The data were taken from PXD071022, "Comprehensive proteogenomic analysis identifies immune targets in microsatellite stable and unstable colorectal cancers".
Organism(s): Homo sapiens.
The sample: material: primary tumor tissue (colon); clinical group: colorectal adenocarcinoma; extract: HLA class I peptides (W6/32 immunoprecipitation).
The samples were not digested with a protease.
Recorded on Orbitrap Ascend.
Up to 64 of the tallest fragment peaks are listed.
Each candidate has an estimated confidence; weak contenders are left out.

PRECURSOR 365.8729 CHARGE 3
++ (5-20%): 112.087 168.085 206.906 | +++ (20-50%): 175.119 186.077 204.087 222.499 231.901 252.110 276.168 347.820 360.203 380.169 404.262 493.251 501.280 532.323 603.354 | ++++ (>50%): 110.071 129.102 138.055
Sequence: HNQLAQKTR - 99%
Elemental formula: C45H78N18O14
Monoisotopic mass: 1094.5945 Da
Precursor error: +2.2 ppm
Matched intensity: 49%
Order taken from the database: H1-N2
Ions assigned: 175.119 -> y1 | 276.168 -> y2 | 404.262 -> y3 | 532.323 -> y4 | 603.354 -> y5 | 252.110 -> b2 | 380.169 -> b3 | 493.251 -> b4 | 110.071 -> imm H | 112.087 -> imm R-NH3